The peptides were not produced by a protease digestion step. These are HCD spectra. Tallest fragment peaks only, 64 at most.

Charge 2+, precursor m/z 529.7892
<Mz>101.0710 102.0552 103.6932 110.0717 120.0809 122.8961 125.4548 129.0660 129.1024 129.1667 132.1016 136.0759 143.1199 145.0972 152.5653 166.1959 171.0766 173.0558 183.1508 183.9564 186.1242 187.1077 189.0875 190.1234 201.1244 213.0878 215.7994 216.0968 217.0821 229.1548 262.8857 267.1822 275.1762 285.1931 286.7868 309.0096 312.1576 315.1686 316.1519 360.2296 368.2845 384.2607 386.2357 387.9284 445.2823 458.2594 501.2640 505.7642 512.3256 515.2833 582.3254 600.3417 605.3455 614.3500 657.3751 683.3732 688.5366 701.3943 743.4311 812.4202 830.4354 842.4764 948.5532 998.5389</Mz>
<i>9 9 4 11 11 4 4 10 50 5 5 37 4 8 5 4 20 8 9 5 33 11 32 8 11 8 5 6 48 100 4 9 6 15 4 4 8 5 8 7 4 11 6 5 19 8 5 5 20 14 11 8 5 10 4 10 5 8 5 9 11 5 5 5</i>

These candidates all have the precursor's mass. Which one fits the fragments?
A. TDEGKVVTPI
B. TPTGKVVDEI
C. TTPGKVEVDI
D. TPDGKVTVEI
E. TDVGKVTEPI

The answer is E, TDVGKVTEPI. Matching the b and y ions to the spectrum gives 4 for A, 1 for B, 1 for C, 1 for D and 9 for E.

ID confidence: firm, 99%
What each peak is: 102.0552 -> imm(E) | 132.1016 -> y1+ | 189.0875 -> a2+ | 217.0821 -> b2+ | 229.1548 -> y2+ | 285.1931 -> int. VGK | 316.1519 -> b3+ | 384.2607 -> int. VGKV | 458.2594 -> int. KVTE | 501.2640 -> b5+ | 582.3254 -> b6-H2O+ | 600.3417 -> b6+ | 683.3732 -> b7-H2O+ | 701.3943 -> b7+ | 743.4311 -> y7+ | 812.4202 -> b8-H2O+ | 830.4354 -> b8+